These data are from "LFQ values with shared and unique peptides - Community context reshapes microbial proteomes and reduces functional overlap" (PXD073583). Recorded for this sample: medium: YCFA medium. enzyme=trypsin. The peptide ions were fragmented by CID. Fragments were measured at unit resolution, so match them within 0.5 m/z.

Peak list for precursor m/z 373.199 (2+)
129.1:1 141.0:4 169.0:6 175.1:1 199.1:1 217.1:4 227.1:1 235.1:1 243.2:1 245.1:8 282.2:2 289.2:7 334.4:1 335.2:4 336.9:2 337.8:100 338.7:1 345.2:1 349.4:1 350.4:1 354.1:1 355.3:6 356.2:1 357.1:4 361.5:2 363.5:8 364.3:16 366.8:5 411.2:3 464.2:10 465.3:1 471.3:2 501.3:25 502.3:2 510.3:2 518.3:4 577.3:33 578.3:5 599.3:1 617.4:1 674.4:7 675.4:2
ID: APIEMGK (prob. 99%)
Mods: none | Chemical formula: C32H56N8O10S | Intensity explained: 68% | Source protein: 1-deoxy-D-xylulose-5-phosphate synthase (dxs, A0A1M6CFD0) | Position in protein: 483-489 | Organism: Butyrivibrio fibrisolvens | Observed mass: 744.383 Da
Peaks accounted for: {"y3": 335.2, "y4": 464.2, "y5": 577.3, "y5^2": 289.2, "y6": 674.4, "y6^2": 337.8, "b2": 169.0, "b4": 411.2, "a2": 141.0, "parent-18^2": 364.3, "y4 13C": 465.3, "y5 13C": 578.3, "y6 13C": 675.4}